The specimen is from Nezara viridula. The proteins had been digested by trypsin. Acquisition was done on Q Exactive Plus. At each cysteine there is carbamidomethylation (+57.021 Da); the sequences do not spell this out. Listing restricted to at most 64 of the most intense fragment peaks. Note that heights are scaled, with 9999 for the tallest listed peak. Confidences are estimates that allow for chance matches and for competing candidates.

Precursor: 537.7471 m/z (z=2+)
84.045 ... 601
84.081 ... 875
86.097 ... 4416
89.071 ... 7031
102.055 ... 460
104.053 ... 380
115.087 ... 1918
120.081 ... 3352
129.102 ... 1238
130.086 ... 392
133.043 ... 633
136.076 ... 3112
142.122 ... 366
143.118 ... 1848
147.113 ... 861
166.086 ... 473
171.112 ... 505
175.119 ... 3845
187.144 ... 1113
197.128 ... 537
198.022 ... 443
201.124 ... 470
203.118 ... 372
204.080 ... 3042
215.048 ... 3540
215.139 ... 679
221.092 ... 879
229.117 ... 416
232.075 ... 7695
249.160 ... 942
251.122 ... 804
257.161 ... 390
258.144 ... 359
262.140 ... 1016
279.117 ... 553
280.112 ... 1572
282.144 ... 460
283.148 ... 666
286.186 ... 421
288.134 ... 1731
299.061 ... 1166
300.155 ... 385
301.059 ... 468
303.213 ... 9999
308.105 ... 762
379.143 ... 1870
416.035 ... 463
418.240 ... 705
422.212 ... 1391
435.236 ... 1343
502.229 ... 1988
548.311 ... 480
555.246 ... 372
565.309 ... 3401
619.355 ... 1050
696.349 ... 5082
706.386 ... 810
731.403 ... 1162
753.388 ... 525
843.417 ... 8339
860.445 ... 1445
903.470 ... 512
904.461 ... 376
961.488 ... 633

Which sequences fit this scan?
#1 ACFMFDKR - very high

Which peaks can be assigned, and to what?
175.119  y1
303.213  y2
418.240  y3
565.309  y4
696.349  y5
843.417  y6
422.212  y6^2
502.229  y7^2
232.075  b2
379.143  b3
286.186  y2-NH3
204.080  a2
251.122  internal-FM-CO
279.117  internal-FM
280.112  internal-CF-CO
308.105  internal-CF
84.081  imm. K-NH3
104.053  imm. M
120.081  imm. F
133.043  imm. C(cam)

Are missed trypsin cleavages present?
1, C-terminal to K7.